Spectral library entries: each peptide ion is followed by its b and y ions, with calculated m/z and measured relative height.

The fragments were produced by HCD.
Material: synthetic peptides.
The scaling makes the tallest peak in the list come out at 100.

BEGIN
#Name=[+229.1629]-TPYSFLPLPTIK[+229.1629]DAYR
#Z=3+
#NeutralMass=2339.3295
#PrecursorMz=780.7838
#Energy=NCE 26
1. mass = 175.119 | int = 16 | ann = y1
2. mass = 331.218 | int = 100 | ann = b1
3. mass = 409.219 | int = 69 | ann = y3
4. mass = 524.246 | int = 6 | ann = y4
5. mass = 596.848 | int = 46 | ann = y8^2
6. mass = 678.366 | int = 17 | ann = b4
7. mass = 701.916 | int = 59 | ann = y10^2
8. mass = 758.458 | int = 10 | ann = y11^2
9. mass = 825.434 | int = 37 | ann = b5
10. mass = 875.509 | int = 9 | ann = y13^2
11. mass = 938.518 | int = 39 | ann = b6
12. mass = 966.566 | int = 38 | ann = b13^2
13. mass = 1005.567 | int = 61 | ann = y15^2
14. mass = 1083.616 | int = 6 | ann = b15^2
15. mass = 1148.655 | int = 12 | ann = b8
16. mass = 1192.689 | int = 22 | ann = y8
17. mass = 1402.826 | int = 11 | ann = y10
END

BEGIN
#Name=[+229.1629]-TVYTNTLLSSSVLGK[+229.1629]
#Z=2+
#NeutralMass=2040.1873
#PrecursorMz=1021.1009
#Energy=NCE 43
1. mass = 331.218 | int = 100 | ann = b1
2. mass = 376.276 | int = 30 | ann = y1
3. mass = 430.286 | int = 68 | ann = b2
4. mass = 433.297 | int = 57 | ann = y2
5. mass = 546.381 | int = 42 | ann = y3
6. mass = 593.350 | int = 43 | ann = b3
7. mass = 645.450 | int = 16 | ann = y4
8. mass = 694.397 | int = 20 | ann = b4
9. mass = 732.482 | int = 9 | ann = y5
10. mass = 808.440 | int = 25 | ann = b5
11. mass = 819.514 | int = 12 | ann = y6
12. mass = 906.546 | int = 17 | ann = y7
13. mass = 909.488 | int = 25 | ann = b6
14. mass = 1019.630 | int = 13 | ann = y8
15. mass = 1022.572 | int = 14 | ann = b7
16. mass = 1135.656 | int = 12 | ann = b8
END

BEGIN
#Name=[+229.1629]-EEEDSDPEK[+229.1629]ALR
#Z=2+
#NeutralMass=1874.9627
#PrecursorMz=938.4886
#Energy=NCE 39
1. mass = 175.119 | int = 17 | ann = y1
2. mass = 288.203 | int = 2 | ann = y2
3. mass = 359.213 | int = 14 | ann = b1
4. mass = 471.800 | int = 26 | ann = y6^2
5. mass = 488.255 | int = 12 | ann = b2
6. mass = 572.830 | int = 4 | ann = y8^2
7. mass = 617.298 | int = 7 | ann = b3
8. mass = 630.343 | int = 1 | ann = y9^2
9. mass = 694.865 | int = 1 | ann = y10^2
10. mass = 716.498 | int = 13 | ann = y4
11. mass = 732.325 | int = 24 | ann = b4
12. mass = 759.386 | int = 4 | ann = y11^2
13. mass = 794.891 | int = 4 | ann = b10^2
14. mass = 819.357 | int = 4 | ann = b5
15. mass = 851.433 | int = 3 | ann = b11^2
16. mass = 934.384 | int = 58 | ann = b6
17. mass = 942.593 | int = 100 | ann = y6
18. mass = 1144.652 | int = 7 | ann = y8
19. mass = 1160.479 | int = 2 | ann = b8
20. mass = 1259.679 | int = 1 | ann = y9
21. mass = 1388.722 | int = 2 | ann = y10
22. mass = 1517.765 | int = 1 | ann = y11
23. mass = 1701.858 | int = 1 | ann = b11
END

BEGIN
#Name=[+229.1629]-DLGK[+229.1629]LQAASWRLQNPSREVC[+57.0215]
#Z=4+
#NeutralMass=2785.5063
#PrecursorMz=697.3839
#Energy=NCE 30
1. mass = 179.048 | int = 91 | ann = y1
2. mass = 278.117 | int = 16 | ann = y2
3. mass = 345.197 | int = 64 | ann = b1
4. mass = 374.176 | int = 12 | ann = y6^2
5. mass = 436.784 | int = 41 | ann = b4^2
6. mass = 458.281 | int = 14 | ann = b2
7. mass = 493.326 | int = 38 | ann = b5^2
8. mass = 557.355 | int = 64 | ann = b6^2
9. mass = 562.335 | int = 50 | ann = b11^3
10. mass = 592.874 | int = 41 | ann = b7^2
11. mass = 642.716 | int = 28 | ann = b13^3
12. mass = 671.908 | int = 52 | ann = b9^2
13. mass = 680.730 | int = 100 | ann = b14^3
14. mass = 742.092 | int = 16 | ann = b16^3
15. mass = 747.345 | int = 55 | ann = y6
16. mass = 764.948 | int = 10 | ann = b10^2
17. mass = 766.375 | int = 12 | ann = y12^2
18. mass = 777.085 | int = 26 | ann = y18^3
19. mass = 814.779 | int = 45 | ann = y19^3
20. mass = 837.412 | int = 31 | ann = y14^2
21. mass = 861.388 | int = 17 | ann = y7
22. mass = 901.442 | int = 16 | ann = y15^2
23. mass = 957.984 | int = 10 | ann = y16^2
24. mass = 989.447 | int = 7 | ann = y8
25. mass = 1102.531 | int = 10 | ann = y9
END

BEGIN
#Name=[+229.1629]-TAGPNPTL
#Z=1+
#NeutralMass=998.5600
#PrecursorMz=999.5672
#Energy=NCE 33
1. mass = 233.150 | int = 3 | ann = y2
2. mass = 330.202 | int = 39 | ann = y3
3. mass = 331.218 | int = 38 | ann = b1
4. mass = 402.255 | int = 61 | ann = b2
5. mass = 444.245 | int = 3 | ann = y4
6. mass = 459.276 | int = 67 | ann = b3
7. mass = 541.298 | int = 10 | ann = y5
8. mass = 556.329 | int = 5 | ann = b4
9. mass = 598.320 | int = 6 | ann = y6
10. mass = 669.357 | int = 9 | ann = y7
11. mass = 670.372 | int = 100 | ann = b5
12. mass = 767.425 | int = 6 | ann = b6
13. mass = 868.473 | int = 16 | ann = b7
END